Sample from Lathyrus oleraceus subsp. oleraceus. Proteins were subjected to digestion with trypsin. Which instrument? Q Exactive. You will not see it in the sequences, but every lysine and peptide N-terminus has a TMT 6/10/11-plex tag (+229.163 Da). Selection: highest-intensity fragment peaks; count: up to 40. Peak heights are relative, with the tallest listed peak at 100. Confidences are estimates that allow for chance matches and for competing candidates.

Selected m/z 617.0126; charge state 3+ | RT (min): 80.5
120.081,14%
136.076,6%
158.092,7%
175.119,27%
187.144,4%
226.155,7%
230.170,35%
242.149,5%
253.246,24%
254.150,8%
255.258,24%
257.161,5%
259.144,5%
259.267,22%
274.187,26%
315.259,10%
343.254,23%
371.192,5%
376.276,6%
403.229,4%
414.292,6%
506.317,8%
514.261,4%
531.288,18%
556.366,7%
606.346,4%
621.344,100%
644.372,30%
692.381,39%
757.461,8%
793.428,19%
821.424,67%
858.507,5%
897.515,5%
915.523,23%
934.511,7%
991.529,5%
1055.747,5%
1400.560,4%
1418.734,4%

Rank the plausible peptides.
IYDAELGTLLQEVR
Probability correct: 0.99

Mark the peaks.
- 136.076: immonium Y
- 158.092: y1-NH3+
- 175.119: y1+
- 230.170: intact tag
- 242.149: int. LQ
- 257.161: y2-NH3+
- 274.187: y2+
- 315.259: a1+
- 343.254: b1+
- 371.192: int. LQE
- 403.229: y3+
- 506.317: b2+
- 514.261: y4-NH3+
- 531.288: y4+
- 621.344: b3+
- 644.372: y5+
- 692.381: b4+
- 757.461: y6+
- 793.428: a5+
- 821.424: b5+
- 858.507: y7+
- 897.515: y8-H2O+
- 915.523: y8+
- 934.511: b6+
- 991.529: b7+

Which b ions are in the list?
b1, b2, b3, b4, b5, b6 and b7.